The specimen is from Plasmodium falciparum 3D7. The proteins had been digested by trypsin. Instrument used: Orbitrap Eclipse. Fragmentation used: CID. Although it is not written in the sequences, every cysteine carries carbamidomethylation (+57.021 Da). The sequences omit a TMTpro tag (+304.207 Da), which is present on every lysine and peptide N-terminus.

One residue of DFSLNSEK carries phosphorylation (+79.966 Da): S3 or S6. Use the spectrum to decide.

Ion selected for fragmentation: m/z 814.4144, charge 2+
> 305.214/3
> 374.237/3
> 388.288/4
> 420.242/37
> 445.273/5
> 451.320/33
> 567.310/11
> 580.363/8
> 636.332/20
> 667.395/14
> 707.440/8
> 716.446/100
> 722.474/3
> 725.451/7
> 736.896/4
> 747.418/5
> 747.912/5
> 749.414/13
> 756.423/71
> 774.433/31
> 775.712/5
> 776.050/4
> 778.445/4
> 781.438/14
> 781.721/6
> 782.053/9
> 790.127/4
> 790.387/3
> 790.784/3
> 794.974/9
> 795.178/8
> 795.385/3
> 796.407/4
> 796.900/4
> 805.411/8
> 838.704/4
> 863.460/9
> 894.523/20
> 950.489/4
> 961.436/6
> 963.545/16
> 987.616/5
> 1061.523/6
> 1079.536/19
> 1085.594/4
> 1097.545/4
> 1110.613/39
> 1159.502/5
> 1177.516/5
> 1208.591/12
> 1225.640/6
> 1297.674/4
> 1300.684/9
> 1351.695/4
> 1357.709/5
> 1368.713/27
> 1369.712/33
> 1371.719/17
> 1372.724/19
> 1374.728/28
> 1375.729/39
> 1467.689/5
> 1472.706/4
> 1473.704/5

S3 fits y3 at 667.395, y4 at 781.438 and y5 at 894.523; the alternative, S6, fails to. The peptide is DFS(+79.97)LNSEK, with the modification on S3.

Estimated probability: 0.99
Assignments:
- cleaved tag, 305.21
- b1, 420.24
- y1, 451.32
- b2, 567.31
- y2, 580.36
- b3-H3PO4, 636.33
- y3, 667.40
- b4-H3PO4, 749.41
- y4, 781.44
- precursor-H2O^2, 805.41
- b5-H3PO4, 863.46
- y5, 894.52
- b6-H3PO4, 950.49
- b5, 961.44
- y6-H3PO4, 963.55
- y6, 1061.52
- b7-H3PO4, 1079.54
- y7-H3PO4, 1110.61
- b7-H2O, 1159.50
- b7, 1177.52
- y7, 1208.59